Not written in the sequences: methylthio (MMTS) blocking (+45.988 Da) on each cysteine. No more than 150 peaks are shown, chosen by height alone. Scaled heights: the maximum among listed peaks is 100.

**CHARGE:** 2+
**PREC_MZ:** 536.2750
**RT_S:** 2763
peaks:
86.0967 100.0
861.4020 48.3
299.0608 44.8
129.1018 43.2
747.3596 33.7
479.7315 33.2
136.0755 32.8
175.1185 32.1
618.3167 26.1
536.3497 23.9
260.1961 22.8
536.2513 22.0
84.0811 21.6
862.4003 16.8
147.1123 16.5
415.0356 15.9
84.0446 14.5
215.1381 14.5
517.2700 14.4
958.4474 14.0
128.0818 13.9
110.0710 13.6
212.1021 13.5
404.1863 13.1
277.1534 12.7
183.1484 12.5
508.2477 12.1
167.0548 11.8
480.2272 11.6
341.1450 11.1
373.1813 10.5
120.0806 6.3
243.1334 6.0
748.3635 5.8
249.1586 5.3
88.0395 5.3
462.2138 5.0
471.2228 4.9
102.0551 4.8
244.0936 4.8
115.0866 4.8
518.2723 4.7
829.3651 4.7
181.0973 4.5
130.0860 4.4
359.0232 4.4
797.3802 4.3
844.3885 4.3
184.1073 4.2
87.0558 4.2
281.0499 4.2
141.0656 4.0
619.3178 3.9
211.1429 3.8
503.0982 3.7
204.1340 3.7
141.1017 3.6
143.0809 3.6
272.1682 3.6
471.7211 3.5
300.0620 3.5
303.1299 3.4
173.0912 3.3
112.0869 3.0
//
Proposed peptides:
#1 LPNETINDR	firm
Mods: none; Elemental formula: C44H74N14O17; Precursor mass error: -0.2 ppm; Explained intensity: 51%; Cleavages seen: 7 of 8; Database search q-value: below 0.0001; Organism: Saccharomyces cerevisiae
Labelled peaks:
Imm-L/I: 86.0967
y(7): 861.4020
y(6): 747.3596
y(8)++: 479.7315
y(1): 175.1185
y(5): 618.3167
y(7) 13C: 862.4003
Imm-E-H2O: 84.0446
int(TI): 215.1381
y(4): 517.2700
y(8): 958.4474
int(PN): 212.1021
y(3): 404.1863
a(2): 183.1484
int(PNE): 341.1450
y(6) 13C: 748.3635
Imm-D: 88.0395
Imm-E: 102.0551
int(NE): 244.0936
y(4) 13C: 518.2723
int(PN-CO): 184.1073
Imm-N: 87.0558
y(5) 13C: 619.3178
b(2): 211.1429
Imm-R-NH3: 112.0869

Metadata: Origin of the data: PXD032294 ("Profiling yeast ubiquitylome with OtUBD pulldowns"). Origin (species): Saccharomyces cerevisiae. Recorded for this sample: material: whole cell lysate, affinity pulldown eluate; medium: YPD; time: mid-exponential phase. Proteolysis: trypsin. Spectra from Q Exactive.